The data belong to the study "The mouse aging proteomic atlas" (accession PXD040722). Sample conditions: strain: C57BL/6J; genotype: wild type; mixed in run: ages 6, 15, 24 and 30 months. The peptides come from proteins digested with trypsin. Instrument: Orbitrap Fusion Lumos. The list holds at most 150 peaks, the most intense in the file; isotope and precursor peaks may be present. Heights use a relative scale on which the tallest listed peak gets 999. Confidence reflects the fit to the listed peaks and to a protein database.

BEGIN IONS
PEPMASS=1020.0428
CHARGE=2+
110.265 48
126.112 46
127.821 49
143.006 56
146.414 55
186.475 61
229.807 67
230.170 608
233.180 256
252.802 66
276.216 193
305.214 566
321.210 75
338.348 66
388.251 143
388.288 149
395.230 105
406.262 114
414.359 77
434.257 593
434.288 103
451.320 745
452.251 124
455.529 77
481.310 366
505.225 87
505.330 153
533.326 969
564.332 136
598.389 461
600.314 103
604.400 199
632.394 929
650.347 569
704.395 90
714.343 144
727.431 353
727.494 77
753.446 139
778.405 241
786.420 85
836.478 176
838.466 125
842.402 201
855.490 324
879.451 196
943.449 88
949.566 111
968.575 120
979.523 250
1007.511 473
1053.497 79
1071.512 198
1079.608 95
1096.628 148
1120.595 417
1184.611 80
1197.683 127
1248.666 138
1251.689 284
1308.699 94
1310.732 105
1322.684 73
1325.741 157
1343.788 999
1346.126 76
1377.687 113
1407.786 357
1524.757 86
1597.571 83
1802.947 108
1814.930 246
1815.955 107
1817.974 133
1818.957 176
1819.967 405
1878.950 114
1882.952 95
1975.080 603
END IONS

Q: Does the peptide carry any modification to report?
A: Yes, as follows: a TMTpro tag on the N-terminus, oxidation on M1 and a TMTpro tag on K11.

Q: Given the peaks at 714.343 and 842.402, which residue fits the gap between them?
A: Observed difference: 128.059. Matching residue: glutamine (Q). Residue mass: 128.059.

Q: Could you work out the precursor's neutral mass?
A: Taking the proton mass 1.00728 off the m/z and then multiplying by 2 gives 2038.071 Da.

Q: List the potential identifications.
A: [+304.2071]-M[+15.9949]FDQTQIQEFK[+304.2071]
Confidence: confident

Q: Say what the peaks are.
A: 305.214 (intact tag) | 451.320 (y1) | 452.251 (b1) | 598.389 (y2) | 650.347 (b3-CH4SO) | 714.343 (b3) | 727.431 (y3) | 778.405 (b4-CH4SO) | 838.466 (y4-NH3) | 842.402 (b4) | 855.490 (y4) | 879.451 (b5-CH4SO) | 943.449 (b5) | 968.575 (y5) | 1007.511 (b6-CH4SO) | 1053.497 (b6-H2O) | 1071.512 (b6) | 1079.608 (y6-NH3) | 1096.628 (y6) | 1120.595 (b7-CH4SO) | 1197.683 (y7) | 1325.741 (y8) | 1524.757 (b10-CH4SO)